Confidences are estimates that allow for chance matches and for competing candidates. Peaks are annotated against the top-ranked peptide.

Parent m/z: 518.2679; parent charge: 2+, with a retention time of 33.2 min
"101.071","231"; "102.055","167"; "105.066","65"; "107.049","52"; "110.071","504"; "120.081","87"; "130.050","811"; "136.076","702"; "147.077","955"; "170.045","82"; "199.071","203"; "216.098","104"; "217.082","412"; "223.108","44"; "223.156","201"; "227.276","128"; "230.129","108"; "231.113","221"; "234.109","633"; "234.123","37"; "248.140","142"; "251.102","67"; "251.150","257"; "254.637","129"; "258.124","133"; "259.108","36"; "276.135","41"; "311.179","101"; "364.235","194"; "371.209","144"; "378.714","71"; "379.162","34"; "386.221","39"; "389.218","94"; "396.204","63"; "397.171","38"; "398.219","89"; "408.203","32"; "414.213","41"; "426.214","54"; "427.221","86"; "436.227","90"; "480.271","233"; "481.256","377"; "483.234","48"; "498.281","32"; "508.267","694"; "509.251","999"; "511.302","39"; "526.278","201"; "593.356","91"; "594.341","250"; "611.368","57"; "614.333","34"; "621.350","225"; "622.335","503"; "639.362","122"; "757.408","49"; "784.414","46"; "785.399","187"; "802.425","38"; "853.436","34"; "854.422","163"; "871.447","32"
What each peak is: b(4)-NH3 (509.251), y(1) (147.077), y(1)-NH3 (130.050), imm(Y) (136.076), b(4)-H2O (508.267), y(2) (234.109), imm(H) (110.071), b(5)-NH3 (622.335), y(2)-NH3 (217.082), int LH (251.150), a(1) (101.071), b(5)-H2O (621.350), b(4) (526.278), int LH-CO (223.156), int LHI (364.235), b(6)-NH3 (785.399), b(3)-H2O (371.209), a(2) (248.140), b(2)-H2O (258.124), b(4)-H2O 2+ (254.637), b(5) (639.362), y(2)-H2O (216.098), b(5)-H2O 2+ (311.179), b(3) (389.218), b(7)-H2O 2+ (436.227), int FLH (398.219), imm(F) (120.081), int YS (251.102), a(5) (611.368), b(6)-H2O (784.414), int YS-CO (223.108), int HIY (414.213), b(2) (276.135), int FLHI (511.302), y(3) (397.171), b(6) (802.425), b(2)-NH3 (259.108), y(3)-H2O (379.162), b(7)-H2O (871.447), a(4) (498.281)
Peptide call: QFLHIYSQ [firm]
PTMs: none; Molecular formula: C49H70N12O13; Precursor mass error: +2.6 ppm; Explained intensity: 78%; Cleavages seen: 6 of 7; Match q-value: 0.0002; Cleavage: one end was not made by the enzyme; Residues the ladder does not order: Q1-F2

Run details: Enzyme: trypsin. The fragments were produced by HCD.